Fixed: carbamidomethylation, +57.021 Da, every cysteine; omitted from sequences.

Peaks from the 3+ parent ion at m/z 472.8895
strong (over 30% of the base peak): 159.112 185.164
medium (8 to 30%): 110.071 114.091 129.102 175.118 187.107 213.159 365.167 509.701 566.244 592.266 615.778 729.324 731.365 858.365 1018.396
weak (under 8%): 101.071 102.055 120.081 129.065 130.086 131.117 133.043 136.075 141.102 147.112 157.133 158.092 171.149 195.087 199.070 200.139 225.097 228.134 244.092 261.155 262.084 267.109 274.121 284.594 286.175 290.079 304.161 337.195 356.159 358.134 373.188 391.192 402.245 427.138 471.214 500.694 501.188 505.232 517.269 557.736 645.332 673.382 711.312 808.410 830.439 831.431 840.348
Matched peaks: 175.118 (y1+ +R), 304.161 (y2+ +E), 391.192 (y3+ +S), 505.232 (y4+ +N), 592.266 (y5+ +S), 729.324 (y6+ +H), 365.167 (y6++), 858.365 (y7+ +E), 1018.396 (y8+ +C), 509.701 (y8++), 566.244 (y9++ +L), 615.778 (y10++ +V), 187.107 (b2+ +SV), 286.175 (b3+ +V), 158.092 (y1-NH3+), 373.188 (y3-H2O+), 711.312 (y6-H2O+), 356.159 (y6-H2O++), 500.694 (y8-H2O++), 501.188 (y8-NH3++), 557.736 (y9-NH3++), 159.112 (a2+), 185.164 (int(VL-CO)), 213.159 (int(VL)), 225.097 (int(HS)), 262.084 (int(CE-CO)), 267.109 (int(EH)), 274.121 (int(LC)), 290.079 (int(CE)), 427.138 (int(CEH)), 102.055 (imm E), 110.071 (imm H), 133.043 (imm C(cam))
Putative peptide: SVVLCEHSNSER (confidence 99%)
Modified residues: only the fixed ones; Calculated mass: 1415.6463 Da; Cleavages seen: 10 of 11

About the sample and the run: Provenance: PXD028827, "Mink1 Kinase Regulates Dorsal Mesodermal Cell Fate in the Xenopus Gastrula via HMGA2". Organism(s): Xenopus tropicalis. Experimental condition: material: whole embryo lysate, soluble fraction; genotype: mink1 crispant; treatment: Cas9 with mink1 sgRNA injection; time: stage 11.5. MS used: LTQ Orbitrap Elite.